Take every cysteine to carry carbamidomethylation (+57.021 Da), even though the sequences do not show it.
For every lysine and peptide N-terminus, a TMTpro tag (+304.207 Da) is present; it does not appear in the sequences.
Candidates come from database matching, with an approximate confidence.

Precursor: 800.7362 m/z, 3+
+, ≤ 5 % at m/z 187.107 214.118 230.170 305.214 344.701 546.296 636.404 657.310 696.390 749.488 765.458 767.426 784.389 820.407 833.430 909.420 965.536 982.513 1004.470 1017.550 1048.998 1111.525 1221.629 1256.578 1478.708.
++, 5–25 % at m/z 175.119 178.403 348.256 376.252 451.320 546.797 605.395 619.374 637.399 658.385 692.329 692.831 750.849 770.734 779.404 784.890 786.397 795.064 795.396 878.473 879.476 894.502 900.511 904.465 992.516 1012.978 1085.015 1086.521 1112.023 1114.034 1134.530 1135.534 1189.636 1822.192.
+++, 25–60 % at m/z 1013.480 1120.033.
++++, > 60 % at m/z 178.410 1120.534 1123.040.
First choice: APGQLECETAIAALNSCLR with a sodium ion in place of a proton (+21.982 Da); the site is not settled
Reliability: tentative
Measured neutral mass: 2399.187 Da
Identified fragments: 376.25 b1; 1012.98 y18^2; 175.12 y1; 795.40 parent-17^3 iso1; 750.85 y13^2; 348.26 a1; 658.39 b4; 795.06 parent-17^3; 1189.64 y11; 904.47 y8; 900.51 b6; 305.21 cleaved tag; 833.43 y7; 1004.47 y18-17^2; 1017.55 y9

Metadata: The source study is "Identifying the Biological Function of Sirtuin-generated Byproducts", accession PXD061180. Derived from Homo sapiens. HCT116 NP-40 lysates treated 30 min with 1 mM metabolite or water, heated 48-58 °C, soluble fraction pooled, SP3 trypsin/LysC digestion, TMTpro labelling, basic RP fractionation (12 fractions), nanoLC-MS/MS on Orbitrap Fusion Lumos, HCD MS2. Conditions of this sample: strain: HCT116; material: cell lysate; extract: soluble fraction after 48-58 °C heat gradient; multiplexed treatments: water control, O-acetyl-ADP-ribose, ADP-ribose, nicotinamide, NAD, AMP (1 mM each). Proteins were cut into peptides with trypsin. Fragmentation by HCD; spectra measured on Orbitrap Fusion Lumos.